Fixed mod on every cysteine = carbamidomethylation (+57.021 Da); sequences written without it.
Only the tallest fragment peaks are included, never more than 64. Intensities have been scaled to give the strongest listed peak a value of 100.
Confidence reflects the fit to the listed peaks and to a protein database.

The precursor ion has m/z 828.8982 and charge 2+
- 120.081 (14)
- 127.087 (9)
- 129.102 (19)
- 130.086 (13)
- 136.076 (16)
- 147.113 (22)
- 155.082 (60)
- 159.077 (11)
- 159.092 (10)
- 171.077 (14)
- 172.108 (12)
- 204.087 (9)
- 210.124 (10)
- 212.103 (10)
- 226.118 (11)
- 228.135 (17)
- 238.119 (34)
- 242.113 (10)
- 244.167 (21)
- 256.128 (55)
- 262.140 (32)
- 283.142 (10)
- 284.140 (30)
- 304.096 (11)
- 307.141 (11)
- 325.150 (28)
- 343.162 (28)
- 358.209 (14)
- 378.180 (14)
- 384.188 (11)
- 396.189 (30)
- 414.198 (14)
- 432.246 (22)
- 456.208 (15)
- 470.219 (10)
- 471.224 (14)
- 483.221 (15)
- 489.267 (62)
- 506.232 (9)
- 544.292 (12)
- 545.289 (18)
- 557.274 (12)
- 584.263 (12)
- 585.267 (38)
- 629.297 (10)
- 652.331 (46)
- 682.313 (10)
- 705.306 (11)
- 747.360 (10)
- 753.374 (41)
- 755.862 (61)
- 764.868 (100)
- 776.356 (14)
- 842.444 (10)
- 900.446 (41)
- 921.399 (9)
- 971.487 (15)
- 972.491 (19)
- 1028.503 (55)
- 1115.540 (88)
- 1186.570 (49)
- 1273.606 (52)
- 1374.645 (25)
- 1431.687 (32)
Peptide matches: {"GAPGTSASGAFTYGGLDK": 0.99}
Modifications: none; Precursor mass error: +1.6 ppm; Bonds covered: 15 of 17; Neutral mass: 1655.782 Da; Order not shown by the fragments: G1-A2, G15-L16
Fragment ions: 120.081 imm(F), 127.087 internal PG-CO, 129.102 y1-H2O+, 130.086 y1-NH3+, 136.076 imm(Y), 147.113 y1+, 155.082 internal PG, 159.077 internal GT, 226.118 b3+, 228.135 internal GGL, 238.119 internal PGT-H2O, 256.128 internal PGT, 262.140 y2+, 283.142 b4+, 343.162 internal PGTS, 384.188 b5+, 414.198 internal PGTSA, 432.246 y4+, 471.224 b6+, 483.221 internal AFTY, 489.267 y5+, 629.297 b8+, 652.331 y6+, 753.374 y7+, 755.862 y16-H2O++, 764.868 y16++, 900.446 y8+, 971.487 y9+, 1028.503 y10+, 1115.540 y11+, 1186.570 y12+, 1273.606 y13+, 1374.645 y14+, 1431.687 y15+

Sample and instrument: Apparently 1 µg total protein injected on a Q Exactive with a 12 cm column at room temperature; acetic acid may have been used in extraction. Proteins were subjected to digestion with trypsin. Fragmented using HCD.